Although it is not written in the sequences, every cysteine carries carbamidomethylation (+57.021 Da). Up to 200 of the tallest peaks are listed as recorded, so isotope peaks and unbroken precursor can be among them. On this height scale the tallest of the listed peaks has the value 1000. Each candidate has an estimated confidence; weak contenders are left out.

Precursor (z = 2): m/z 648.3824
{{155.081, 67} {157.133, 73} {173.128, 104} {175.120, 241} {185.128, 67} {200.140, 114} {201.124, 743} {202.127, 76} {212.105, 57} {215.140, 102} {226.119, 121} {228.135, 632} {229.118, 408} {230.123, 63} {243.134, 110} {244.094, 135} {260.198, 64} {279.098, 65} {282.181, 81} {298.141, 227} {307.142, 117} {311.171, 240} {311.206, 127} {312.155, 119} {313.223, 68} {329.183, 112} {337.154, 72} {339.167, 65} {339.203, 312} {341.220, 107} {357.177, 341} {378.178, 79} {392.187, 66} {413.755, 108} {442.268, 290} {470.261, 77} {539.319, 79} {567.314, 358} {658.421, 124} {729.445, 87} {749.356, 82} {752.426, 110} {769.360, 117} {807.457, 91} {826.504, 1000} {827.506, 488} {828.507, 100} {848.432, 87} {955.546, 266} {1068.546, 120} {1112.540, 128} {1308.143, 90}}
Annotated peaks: y2+ 260.198 | y7+ 729.445 | y8+ 826.504 | y8++ 413.755 | y9+ 955.546 | b3+ 228.135 | b4+ 341.220 | b5+ 470.261 | b6+ 567.314 | a3+ 200.140 | a4+ 313.223 | a5+ 442.268 | a6+ 539.319 | int. PAG 226.119 | int. EPA 298.141 | int. PAGI 339.203 | y8+ M+1 827.506 | y8+ M+2 828.507
Sequence: GGILEPAGIVEIK, possible / GGILEPAGIIEVK, possible
Measured neutral mass: 1294.750 Da

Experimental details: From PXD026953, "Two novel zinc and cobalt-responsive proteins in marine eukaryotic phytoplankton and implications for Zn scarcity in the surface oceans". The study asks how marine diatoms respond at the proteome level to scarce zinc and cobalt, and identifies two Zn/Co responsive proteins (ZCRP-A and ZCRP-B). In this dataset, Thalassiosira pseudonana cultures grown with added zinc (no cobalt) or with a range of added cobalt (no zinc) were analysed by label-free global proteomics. The sample: organism: Thalassiosira pseudonana; strain: CCMP1335; material: whole cells; treatment: cobalt added (no zinc); time: log phase; medium: EDTA-buffered trace metal seawater medium. Digestion: trypsin. Acquisition was done on Q Exactive.